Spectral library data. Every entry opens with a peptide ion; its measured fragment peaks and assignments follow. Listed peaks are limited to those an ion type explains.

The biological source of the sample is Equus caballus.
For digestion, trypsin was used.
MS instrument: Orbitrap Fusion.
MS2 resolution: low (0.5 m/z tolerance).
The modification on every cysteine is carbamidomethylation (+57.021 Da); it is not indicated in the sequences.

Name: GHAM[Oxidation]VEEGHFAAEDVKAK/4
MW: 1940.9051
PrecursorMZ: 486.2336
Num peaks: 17
195.12 9 b2
223.30 41 y4++
280.74 11 y5++
346.21 10 y3
461.72 13 b13+++
477.70 100 y13+++
556.49 7 b10++
560.28 16 y5
586.96 10 y11++
591.87 15 b11++
627.43 25 b12++
651.50 16 y12++
691.93 13 b13++
716.02 10 y13++
740.39 8 b14-H2O++
749.48 61 b14++
765.34 9 y14++
How sure: 99%

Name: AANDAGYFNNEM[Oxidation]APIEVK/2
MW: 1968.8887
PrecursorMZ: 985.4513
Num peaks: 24
375.22 22 y3
585.38 100 y5
586.36 21 y5 isotope
646.22 22 b7-NH3
656.43 29 y6
782.40 18 a8
793.31 28 b8-NH3
799.99 19 y14++
803.49 29 y7
914.59 42 y16++
932.48 26 y8
1046.52 20 y9
1160.52 60 y10
1161.43 33 y10 isotope
1307.55 89 y11
1308.61 44 y11 isotope
1385.43 50 b13
1386.45 28 b13 isotope
1470.58 20 y12
1471.55 18 y12 isotope
1527.71 37 y13
1528.68 28 y13 isotope
1595.61 23 b15
1596.65 26 b15 isotope
How sure: 99%